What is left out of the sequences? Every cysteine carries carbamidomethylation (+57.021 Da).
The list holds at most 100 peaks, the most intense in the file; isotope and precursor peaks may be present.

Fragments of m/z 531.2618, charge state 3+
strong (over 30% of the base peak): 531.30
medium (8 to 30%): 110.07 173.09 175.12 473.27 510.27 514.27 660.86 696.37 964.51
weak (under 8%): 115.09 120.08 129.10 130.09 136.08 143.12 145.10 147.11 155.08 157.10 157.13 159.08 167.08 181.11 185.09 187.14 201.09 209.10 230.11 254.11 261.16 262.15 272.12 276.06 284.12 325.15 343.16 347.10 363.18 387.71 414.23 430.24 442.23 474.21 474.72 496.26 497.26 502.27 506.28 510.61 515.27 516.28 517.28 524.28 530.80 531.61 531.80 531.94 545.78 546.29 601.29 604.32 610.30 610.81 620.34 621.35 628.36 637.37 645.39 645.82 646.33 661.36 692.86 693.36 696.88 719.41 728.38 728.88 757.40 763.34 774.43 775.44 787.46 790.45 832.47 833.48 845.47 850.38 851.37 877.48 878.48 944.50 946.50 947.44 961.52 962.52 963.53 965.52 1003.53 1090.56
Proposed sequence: AETAESGTAHLTFTR
Posterior probability: 0.99
Formula: C67H106N20O25 | Calculated mass: 1590.7638 Da | Mass error: -0.1 ppm | Share of listed intensity explained: 22% | Bond coverage: 11 of 14 | From protein: DNA binding protein (FRAAL4597, Q0RGZ6) | Position in protein: 197-211 | Protein's organism: Frankia alni
Annotated peaks: 110.07: Imm-H | 120.08: Imm-F | 173.09: a2+ | 175.12: y1+ | 201.09: b2+ | 230.11: internal-GTA | 284.12: b3-H2O+ | 387.71: y6++ | 414.23: y7-H2O++ | 502.27: y9++ | 506.28: y4-H2O+ | 524.28: y4+ | 545.78: y10++ | 546.29: y10++ M+1 | 601.29: y11-H2O++ | 610.30: y11++ | 610.81: y11++ M+1 | 620.34: y5-NH3+ | 621.35: y5-NH3+ M+1 | 637.37: y5+ | 645.82: y12++ | 757.40: y6-NH3+ | 774.43: y6+ | 775.44: y6+ M+1 | 845.47: y7+ | 946.50: y8+ | 1003.53: y9+ | 1090.56: y10+

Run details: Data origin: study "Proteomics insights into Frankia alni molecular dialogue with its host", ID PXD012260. The sample was prepared from Frankia alni ACN14a. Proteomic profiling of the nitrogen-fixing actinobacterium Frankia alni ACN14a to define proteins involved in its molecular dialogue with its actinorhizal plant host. Conditions of this sample: strain: ACN14a. Digestion was done with trypsin. Instrument used: Q Exactive.